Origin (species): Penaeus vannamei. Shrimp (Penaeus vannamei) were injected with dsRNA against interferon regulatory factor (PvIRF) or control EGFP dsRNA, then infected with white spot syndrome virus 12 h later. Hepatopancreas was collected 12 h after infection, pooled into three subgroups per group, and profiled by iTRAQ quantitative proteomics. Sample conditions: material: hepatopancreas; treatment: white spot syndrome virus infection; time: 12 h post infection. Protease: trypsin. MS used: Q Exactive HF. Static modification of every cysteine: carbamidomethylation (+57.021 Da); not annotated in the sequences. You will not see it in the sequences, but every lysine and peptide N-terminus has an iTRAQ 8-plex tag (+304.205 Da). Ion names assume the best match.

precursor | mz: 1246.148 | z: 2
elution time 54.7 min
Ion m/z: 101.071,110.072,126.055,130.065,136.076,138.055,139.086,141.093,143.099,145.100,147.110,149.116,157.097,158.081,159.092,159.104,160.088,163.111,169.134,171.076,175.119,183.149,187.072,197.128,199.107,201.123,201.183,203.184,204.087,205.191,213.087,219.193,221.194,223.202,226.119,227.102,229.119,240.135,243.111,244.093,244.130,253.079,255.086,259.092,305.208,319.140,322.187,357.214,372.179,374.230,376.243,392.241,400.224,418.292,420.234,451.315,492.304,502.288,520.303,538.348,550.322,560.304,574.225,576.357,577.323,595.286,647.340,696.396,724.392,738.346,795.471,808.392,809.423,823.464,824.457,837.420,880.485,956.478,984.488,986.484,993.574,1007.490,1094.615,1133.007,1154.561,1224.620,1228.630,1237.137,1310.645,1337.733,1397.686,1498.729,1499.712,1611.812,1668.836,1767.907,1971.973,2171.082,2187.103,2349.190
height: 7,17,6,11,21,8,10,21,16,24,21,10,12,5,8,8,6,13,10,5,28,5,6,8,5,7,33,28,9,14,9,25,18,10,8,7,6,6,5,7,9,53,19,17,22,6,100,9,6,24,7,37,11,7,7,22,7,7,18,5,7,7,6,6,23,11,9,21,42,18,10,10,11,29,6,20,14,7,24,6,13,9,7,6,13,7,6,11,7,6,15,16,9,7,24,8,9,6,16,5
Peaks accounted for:
y1	175.119
y2	322.187
y5	595.286
y7	808.392
y9	1007.490
y10	1154.561
y12	1310.645
y13	1397.686
y14	1498.729
y15	1611.812
y16	1668.836
y17	1767.907
y19	1971.973
y19 2+	986.484
b1	392.241
b2	520.303
b3	577.323
b4	724.392
b5	823.464
b6	880.485
b7	993.574
b8	1094.615
b11	1337.733
b2-H2O	502.288
b3-NH3	560.304
a2	492.304
a4	696.396
a5	795.471
prec-H2O 2+	1237.137
int SGV-H2O	226.119
int SGV	244.130
Q immonium	101.071
Peptide call: SQGFVGLTSGVFAQNVASDFR (99%)
Explained intensity: 39% | Backbone bonds with an ion: 15 of 20 | Neutral mass: 2490.281 Da